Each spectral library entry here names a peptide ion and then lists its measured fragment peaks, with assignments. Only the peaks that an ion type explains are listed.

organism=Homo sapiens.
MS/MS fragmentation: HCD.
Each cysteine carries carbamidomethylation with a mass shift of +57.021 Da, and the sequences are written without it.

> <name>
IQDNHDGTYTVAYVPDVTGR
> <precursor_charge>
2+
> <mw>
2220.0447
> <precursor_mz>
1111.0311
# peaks
644.336	999 "y6"
977.504	328 "y9"
1102.524	294 "parent-17^2"
432.257	260 "y4"
723.306	215 "b6"
743.405	207 "y7"
1577.719	194 "b14"
906.469	173 "y8"
1177.624	173 "y11"
1498.759	164 "y14"
1076.574	150 "y10"
1340.686	145 "y12"
1613.775	127 "y15"
1102.022	126 "parent-18^2"
608.276	125 "b5"
1478.657	121 "b13"
875.919	117 "y16^2"
580.284	115 "a5"
990.959	114 "y18^2 iso1"
333.188	105 "y3"
175.120	98 "y1"
1244.551	96 "b11"
1226.546	95 "b11-18"
1315.585	95 "b12"
881.374	92 "b8"
242.150	78 "b2"
990.461	66 "y18^2"
1441.741	65 "y13"
110.072	64 "imm H"
1044.440	62 "b9"
780.328	59 "b7"
1045.983	57 "y19-17^2"
932.949	57 "y17^2"
1145.490	57 "b10"
1127.476	48 "b10-18"
863.362	28 "b8-18"
627.311	28 "y6-17"
547.285	25 "y5"
Estimated probability: 0.99

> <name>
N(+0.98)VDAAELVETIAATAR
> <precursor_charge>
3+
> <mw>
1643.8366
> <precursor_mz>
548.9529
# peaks
187.108	999 "a2"
489.279	952 "y5"
418.241	405 "y4"
832.452	343 "y8"
703.411	326 "y7"
175.119	322 "y1"
246.156	290 "y2"
215.103	274 "b2"
201.124	224 "internal VE-28"
185.165	213 "internal LV-28"
602.363	208 "y6"
387.151	177 "internal DAAE"
201.087	171 "internal AE"
330.129	166 "b3"
102.056	145 "imm E"
931.521	143 "y9"
213.160	128 "internal LV"
215.139	128 "internal TI"
243.134	123 "internal EL"
258.109	118 "internal DAA"
187.072	117 "internal DA"
347.204	115 "y3"
314.171	112 "internal AEL"
814.449	98 "y8-18"
158.093	88 "y1-17"
714.329	88 "b7"
229.118	82 "internal VE"
187.144	80 "internal TI-28"
401.167	77 "b4"
197.129	71 "internal TI-18"
272.124	66 "internal AAE"
Estimated probability: 0.99

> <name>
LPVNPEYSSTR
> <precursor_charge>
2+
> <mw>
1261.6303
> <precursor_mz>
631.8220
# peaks
839.388	999 "y7"
953.431	637 "y8"
1052.503	361 "y9"
575.279	322 "y10^2"
211.144	297 "b2"
311.171	275 "internal PVN"
183.149	204 "a2"
169.133	199 "internal PV-28"
197.129	172 "internal PV"
424.254	158 "b4"
613.295	125 "y5"
1149.554	120 "y10"
420.198	117 "y7^2"
742.341	95 "y6"
310.213	91 "b3"
623.305	79 "parent-17^2"
407.232	40 "b4-17"
292.203	40 "b3-18"
175.119	39 "y1"
936.404	36 "y8-17"
450.228	30 "y4"
821.376	30 "y7-18"
396.261	29 "a4"
136.076	27 "imm Y"
468.702	23 "y8-17^2"
Estimated probability: 0.99

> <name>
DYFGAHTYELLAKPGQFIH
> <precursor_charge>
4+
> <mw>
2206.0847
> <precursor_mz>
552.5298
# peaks
251.103	999 "a2"
156.077	417 "y1"
136.076	365 "imm Y"
110.072	346 "imm H"
120.081	312 "imm F"
698.362	295 "y6"
200.139	119 "internal AK"
430.208	118 "internal PGQF"
283.141	117 "internal PGQ"
279.098	103 "b2"
644.007	90 "y17^3 iso1"
349.685	88 "y6^2"
543.293	87 "internal PGQFI"
643.670	51 "y17^3"
269.161	43 "y2"
601.305	43 "y5"
594.648	42 "y16^3"
897.498	35 "y8"
956.487	34 "y17-17^2"
205.097	34 "internal FG"
237.124	32 "internal TY-28"
413.733	31 "y7^2"
266.125	30 "internal GAH"
826.452	29 "y7"
261.087	27 "b2-18"
394.161	25 "internal TYE"
101.071	25 "imm Q"
367.174	24 "internal GAHT"
265.118	23 "internal TY"
416.228	22 "y3"
Estimated probability: 0.99

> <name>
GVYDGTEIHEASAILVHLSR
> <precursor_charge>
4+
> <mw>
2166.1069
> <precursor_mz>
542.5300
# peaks
512.293	999 "y4"
611.357	866 "y5"
724.448	789 "y6"
175.119	574 "y1"
375.233	457 "y3"
251.149	399 "internal IH"
1195.681	375 "y11"
837.534	197 "y7"
1066.625	192 "y10"
157.097	173 "b2"
995.607	168 "y9"
251.101	167 "internal YD-28"
262.151	161 "y2"
279.097	157 "internal YD"
267.108	121 "internal HE"
159.077	119 "internal GT"
158.092	102 "y1-17"
201.123	102 "internal LS"
237.135	92 "internal VH"
223.153	89 "internal IH-28"
Estimated probability: 0.99

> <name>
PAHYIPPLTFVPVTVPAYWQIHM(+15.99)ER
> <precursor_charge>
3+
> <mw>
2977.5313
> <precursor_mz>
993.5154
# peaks
582.305	999 "b5"
1346.635	865 "y10"
469.220	652 "b4"
1199.132	613 "y20^2"
655.383	555 "internal PPLTFV"
1236.681	457 "b11"
1282.636	417 "y10-64"
1742.874	393 "y14"
280.166	374 "internal PVT-18"
673.820	353 "y10^2"
120.081	332 "imm F"
1167.634	273 "y20-64^2 iso1"
560.305	272 "b10-18^2"
306.157	229 "b3"
1678.875	209 "y14-64"
554.310	209 "a5"
486.770	208 "b9-18^2"
298.177	201 "internal PVT"
990.542	183 "b9"
556.316	177 "internal PPLTF"
1167.127	175 "y20-64^2"
495.775	175 "b9^2"
972.531	174 "b9-18"
1137.614	169 "b10"
110.072	161 "imm H"
871.940	148 "y14^2"
569.309	132 "b10^2"
197.129	125 "internal VP"
441.226	124 "a4"
618.842	118 "b11^2"
1015.483	111 "y7"
588.255	108 "y4"
829.399	102 "y6"
308.197	96 "internal IPP"
409.245	92 "internal PPLT"
889.497	89 "b8"
169.134	89 "internal VP-28"
679.360	86 "b6"
175.119	86 "y1"
701.343	77 "y5"
1546.752	73 "y12"
414.215	70 "internal HYI"
641.821	65 "y10-64^2"
397.247	62 "internal VPVT"
445.250	61 "b8^2"
1445.702	59 "y11"
301.130	58 "internal HY"
451.199	55 "y3"
136.076	53 "imm Y"
1178.536	52 "y8"
723.351	50 "y11^2"
Estimated probability: 0.99